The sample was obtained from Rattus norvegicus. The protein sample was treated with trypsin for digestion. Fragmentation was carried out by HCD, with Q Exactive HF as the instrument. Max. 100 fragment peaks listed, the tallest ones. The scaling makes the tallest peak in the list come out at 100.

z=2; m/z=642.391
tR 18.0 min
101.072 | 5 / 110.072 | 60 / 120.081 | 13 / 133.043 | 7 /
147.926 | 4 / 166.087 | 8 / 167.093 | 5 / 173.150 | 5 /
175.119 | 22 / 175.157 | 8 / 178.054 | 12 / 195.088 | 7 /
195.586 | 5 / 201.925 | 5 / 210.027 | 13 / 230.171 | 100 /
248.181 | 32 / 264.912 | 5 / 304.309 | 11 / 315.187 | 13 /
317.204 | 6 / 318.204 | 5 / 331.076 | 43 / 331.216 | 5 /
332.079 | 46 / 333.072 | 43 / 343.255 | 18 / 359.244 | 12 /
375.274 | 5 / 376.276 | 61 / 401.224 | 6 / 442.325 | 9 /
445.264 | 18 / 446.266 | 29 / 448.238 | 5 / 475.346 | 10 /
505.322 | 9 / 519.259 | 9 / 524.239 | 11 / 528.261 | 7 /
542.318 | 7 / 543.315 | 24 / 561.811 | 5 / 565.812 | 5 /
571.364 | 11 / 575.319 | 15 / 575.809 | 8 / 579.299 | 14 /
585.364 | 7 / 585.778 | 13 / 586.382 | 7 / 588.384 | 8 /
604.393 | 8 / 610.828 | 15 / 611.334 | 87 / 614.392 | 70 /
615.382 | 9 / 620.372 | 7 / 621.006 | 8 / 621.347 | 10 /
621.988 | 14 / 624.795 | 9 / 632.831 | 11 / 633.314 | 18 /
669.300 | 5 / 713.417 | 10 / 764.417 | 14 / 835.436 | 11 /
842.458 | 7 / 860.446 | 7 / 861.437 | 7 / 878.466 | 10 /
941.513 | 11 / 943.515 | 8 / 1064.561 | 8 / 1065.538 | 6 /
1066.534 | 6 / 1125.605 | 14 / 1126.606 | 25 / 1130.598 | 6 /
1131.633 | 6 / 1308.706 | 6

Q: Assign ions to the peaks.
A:
110.072  immonium H
230.171  intact tag
343.255  b1+
359.244  y1-NH3+
376.276  y1+
442.325  b2+
505.322  y2+
571.364  b3+
713.417  y4+
842.458  y5+
941.513  y6+

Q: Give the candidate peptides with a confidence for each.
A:
1. (tmt)-IVEHAEK(tmt): good